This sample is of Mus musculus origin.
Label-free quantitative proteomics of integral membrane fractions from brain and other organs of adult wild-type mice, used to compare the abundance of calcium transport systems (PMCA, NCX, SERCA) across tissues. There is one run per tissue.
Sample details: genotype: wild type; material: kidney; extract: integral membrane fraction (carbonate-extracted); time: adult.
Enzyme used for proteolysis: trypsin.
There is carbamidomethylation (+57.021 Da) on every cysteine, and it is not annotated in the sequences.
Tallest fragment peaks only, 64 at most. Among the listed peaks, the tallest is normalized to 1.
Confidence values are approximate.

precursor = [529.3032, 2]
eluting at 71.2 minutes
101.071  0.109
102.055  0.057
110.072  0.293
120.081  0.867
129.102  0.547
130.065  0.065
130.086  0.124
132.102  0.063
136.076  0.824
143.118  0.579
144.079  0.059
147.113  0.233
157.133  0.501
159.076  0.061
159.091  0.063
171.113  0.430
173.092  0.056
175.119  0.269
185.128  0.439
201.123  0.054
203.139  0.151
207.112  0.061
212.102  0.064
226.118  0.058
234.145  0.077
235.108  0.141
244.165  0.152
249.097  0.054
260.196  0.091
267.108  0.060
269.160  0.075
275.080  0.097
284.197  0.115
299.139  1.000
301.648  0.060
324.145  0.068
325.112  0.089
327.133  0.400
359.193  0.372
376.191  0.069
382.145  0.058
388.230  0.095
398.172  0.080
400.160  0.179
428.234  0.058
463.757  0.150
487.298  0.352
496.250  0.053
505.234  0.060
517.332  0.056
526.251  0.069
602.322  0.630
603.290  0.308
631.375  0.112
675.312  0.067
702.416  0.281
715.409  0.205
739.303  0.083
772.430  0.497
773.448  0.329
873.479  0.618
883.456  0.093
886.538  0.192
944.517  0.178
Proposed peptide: LATGLDVNVR
Conf.: firm
Next best: none
PTMs: none
Chemical formula: C45H80N14O15
Error: -0.9 ppm
Protein: Ubiquitin carboxyl-terminal hydrolase MINDY-1 (Mindy1, Q76LS9)
Protein positions: 204-213
Residues the ladder does not order: N8-V9
Assignments:
ion	m/z
a_2	157.133
y_1	175.119
b_2	185.128
y_3	388.230
y_8-H2O^2	428.234
y_9-H2O^2	463.757
y_4	487.298
y_5	602.322
y_6	715.409
y_7	772.430
y_8	873.479
y_9	944.517
Looks chimeric with: AVLAANGSILK (2+, m/z 528.82): y_1 147.113, b_2 171.113, y_2 260.196, b_3 284.197, y_5 517.332, y_6 631.375, y_7 702.416, y_8 773.448, y_9 886.538